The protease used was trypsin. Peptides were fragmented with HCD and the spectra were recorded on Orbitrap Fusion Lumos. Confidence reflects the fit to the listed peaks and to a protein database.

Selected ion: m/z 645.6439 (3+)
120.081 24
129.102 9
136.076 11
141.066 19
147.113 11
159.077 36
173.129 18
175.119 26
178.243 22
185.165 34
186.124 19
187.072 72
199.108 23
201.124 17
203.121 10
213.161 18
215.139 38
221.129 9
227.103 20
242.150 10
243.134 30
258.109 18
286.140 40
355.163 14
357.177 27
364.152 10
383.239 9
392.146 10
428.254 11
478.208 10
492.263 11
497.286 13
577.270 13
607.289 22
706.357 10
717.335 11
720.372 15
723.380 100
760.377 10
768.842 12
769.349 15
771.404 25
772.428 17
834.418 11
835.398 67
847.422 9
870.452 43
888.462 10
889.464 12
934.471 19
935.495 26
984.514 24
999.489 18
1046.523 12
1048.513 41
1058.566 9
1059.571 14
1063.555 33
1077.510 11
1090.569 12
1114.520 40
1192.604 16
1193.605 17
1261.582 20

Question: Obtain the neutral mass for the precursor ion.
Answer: Using (m/z − 1.00728) × 3, the mass is 1933.910 Da.

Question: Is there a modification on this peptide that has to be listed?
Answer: No reportable modification.

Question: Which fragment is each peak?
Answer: 147.113 = y_1, 383.239 = y_3, 497.286 = y_4, 723.380 = y_6, 870.452 = y_7, 999.489 = y_8, 1114.520 = y_9, 1261.582 = y_10, 187.072 = b_2, 286.140 = b_3, 129.102 = y_1-H2O, 706.357 = y_6-NH3, 159.077 = a_2, 364.152 = int. TFD, 392.146 = int. FDE, 478.208 = int. PENH, 577.270 = int. PENHV, 120.081 = imm(F)

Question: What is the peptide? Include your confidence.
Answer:
1. GEVISSTFDEFPENHVK (99%)

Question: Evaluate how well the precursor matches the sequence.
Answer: Error in ppm: +2.1 (calculated m/z 645.6425).

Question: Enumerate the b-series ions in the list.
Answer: b2 and b3.

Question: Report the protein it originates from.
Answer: Transcription termination factor Rho (rho, Q2RFV5), residues 230 to 246.